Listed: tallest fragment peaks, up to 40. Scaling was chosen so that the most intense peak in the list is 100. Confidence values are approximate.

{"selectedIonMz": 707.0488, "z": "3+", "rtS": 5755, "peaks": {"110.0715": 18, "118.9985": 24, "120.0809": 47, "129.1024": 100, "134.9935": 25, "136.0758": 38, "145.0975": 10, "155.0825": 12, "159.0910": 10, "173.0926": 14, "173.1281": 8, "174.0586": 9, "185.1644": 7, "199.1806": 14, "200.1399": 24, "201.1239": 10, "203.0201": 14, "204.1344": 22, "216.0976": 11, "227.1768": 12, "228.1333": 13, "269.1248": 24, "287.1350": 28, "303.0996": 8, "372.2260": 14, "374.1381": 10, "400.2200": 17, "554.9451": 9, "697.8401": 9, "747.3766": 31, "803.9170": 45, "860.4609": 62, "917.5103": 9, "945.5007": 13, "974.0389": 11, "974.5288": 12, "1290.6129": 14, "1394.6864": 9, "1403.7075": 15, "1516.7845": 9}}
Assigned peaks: {"a2": 145.0975, "b2-H2O": 155.0825, "b2": 173.0926, "y2": 204.1344, "b3-H2O": 269.1248, "b3": 287.1350, "a4": 372.2260, "b4": 400.2200, "y13^2": 697.8401, "y14^2": 747.3766, "y15^2": 803.9170, "y16^2": 860.4609, "y13": 1394.6864}
Putative peptide: ATNILLVDEIMRAGMSSLKG (fairly high)
Modifications: none
Monoisotopic mass: 2118.1177 Da
Error: +3.2 ppm
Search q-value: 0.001
Taxon: Homo sapiens

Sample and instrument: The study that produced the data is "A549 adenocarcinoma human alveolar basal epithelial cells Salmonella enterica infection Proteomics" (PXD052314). Species in the dataset: Escherichia coli and Homo sapiens. Conditions of this sample: strain: A549; material: cells. The peptides were not produced by a protease digestion step. Acquisition: HCD on Orbitrap Exploris 480.